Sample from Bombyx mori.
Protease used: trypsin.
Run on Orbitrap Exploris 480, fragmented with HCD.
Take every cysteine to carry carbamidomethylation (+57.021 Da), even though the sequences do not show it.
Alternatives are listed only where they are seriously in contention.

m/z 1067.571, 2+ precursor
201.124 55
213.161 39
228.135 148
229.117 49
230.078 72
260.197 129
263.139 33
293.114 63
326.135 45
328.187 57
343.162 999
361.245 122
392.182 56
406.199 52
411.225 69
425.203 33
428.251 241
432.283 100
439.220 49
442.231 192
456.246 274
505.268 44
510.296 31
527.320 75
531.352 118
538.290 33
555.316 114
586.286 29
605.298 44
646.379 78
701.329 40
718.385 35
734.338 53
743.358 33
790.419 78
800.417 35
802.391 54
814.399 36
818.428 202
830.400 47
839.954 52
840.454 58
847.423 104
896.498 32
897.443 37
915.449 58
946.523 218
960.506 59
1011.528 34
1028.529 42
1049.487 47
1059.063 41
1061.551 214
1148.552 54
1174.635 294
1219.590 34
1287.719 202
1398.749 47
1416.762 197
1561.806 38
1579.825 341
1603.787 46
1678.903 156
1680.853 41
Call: LNDIVYEILDKGDDVATLK
Conf.: very high
Calculated mass: 2133.1205 Da | Intensity explained: 89% | Backbone bonds with an ion: 15 of 18 | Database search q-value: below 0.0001
Interpreted peaks:
201.124 55 int(DI-CO)
213.161 39 int(IV)
228.135 148 b2
229.117 49 int(DI)
230.078 72 int(ND)
260.197 129 y2
263.139 33 int(VY)
293.114 63 int(YE)
326.135 45 b3-NH3
328.187 57 int(DIV)
343.162 999 b3
361.245 122 y3
392.182 56 int(VYE)
406.199 52 int(YEI)
411.225 69 unknown
425.203 33 unknown
428.251 241 a4
432.283 100 y4
439.220 49 b4-NH3
442.231 192 int(NDIV)
456.246 274 b4
505.268 44 int(IVYE)
510.296 31 unknown
527.320 75 a5
531.352 118 y5
538.290 33 b5-NH3
555.316 114 b5
586.286 29 unknown
605.298 44 unknown
646.379 78 y6
701.329 40 unknown
718.385 35 b6
734.338 53 unknown
743.358 33 unknown
790.419 78 y14^2+
800.417 35 y8-H2O
802.391 54 b14^2+
814.399 36 unknown
818.428 202 y8
830.400 47 b7-NH3
839.954 52 y15^2+
840.454 58 y15^2+ 13C
847.423 104 b7
896.498 32 y16^2+
897.443 37 unknown
915.449 58 unknown
946.523 218 y9
960.506 59 b8
1011.528 34 unknown
1028.529 42 unknown
1049.487 47 unknown
1059.063 41 prec-NH3^2+
1061.551 214 y10
1148.552 54 unknown
1174.635 294 y11
1219.590 34 unknown
1287.719 202 y12
1398.749 47 y13-H2O
1416.762 197 y13
1561.806 38 y14-H2O
1579.825 341 y14
1603.787 46 b14
1678.903 156 y15
1680.853 41 unknown